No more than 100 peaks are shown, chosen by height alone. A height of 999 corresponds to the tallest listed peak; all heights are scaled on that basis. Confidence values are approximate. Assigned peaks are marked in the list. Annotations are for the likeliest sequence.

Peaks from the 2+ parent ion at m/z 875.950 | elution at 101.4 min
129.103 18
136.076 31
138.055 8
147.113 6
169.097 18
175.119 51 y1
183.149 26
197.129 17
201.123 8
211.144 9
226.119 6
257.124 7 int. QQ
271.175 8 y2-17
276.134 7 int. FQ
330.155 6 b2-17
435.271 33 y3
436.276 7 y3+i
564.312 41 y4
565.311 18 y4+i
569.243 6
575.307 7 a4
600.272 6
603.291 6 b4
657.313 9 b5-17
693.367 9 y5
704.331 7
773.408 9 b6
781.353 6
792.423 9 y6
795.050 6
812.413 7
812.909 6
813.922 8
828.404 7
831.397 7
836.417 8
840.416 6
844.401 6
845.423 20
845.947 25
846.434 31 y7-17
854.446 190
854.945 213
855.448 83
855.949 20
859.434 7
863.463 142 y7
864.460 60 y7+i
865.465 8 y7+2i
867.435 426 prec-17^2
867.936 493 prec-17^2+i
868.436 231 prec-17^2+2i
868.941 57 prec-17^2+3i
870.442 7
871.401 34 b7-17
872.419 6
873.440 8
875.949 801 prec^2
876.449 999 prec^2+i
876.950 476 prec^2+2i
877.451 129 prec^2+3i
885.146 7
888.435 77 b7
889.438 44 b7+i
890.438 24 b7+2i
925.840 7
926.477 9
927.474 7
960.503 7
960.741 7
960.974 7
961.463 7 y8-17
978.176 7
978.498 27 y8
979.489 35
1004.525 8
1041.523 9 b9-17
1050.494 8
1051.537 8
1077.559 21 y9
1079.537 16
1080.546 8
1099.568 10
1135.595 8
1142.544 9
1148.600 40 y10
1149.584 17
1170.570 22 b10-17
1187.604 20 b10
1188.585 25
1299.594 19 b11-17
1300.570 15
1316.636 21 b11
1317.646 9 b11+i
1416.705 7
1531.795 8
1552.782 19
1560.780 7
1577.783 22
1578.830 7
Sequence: (carb)-RFQQAVDAVEEFLR (confidence 0.99)
PTMs: carbamylation on the N-terminus
Molecular formula: C77H119N23O24
Theoretical neutral mass: 1749.8798 Da
Matched intensity: 80%
Protein: Cytokine-like nuclear factor N-PAC (GLYR1, Q49A26)
Protein's organism: Homo sapiens
Observed mass: 1749.885 Da
Order not fixed by the main ion series: R1-Q4, F12-L13

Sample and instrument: The sample was obtained from Homo sapiens. The sample: strain: U2OS; treatment: hydroxyurea; time: 24 h; extract: His10-SUMO-2 conjugate purification (denaturing). Enzyme: trypsin. Peptides were fragmented with HCD.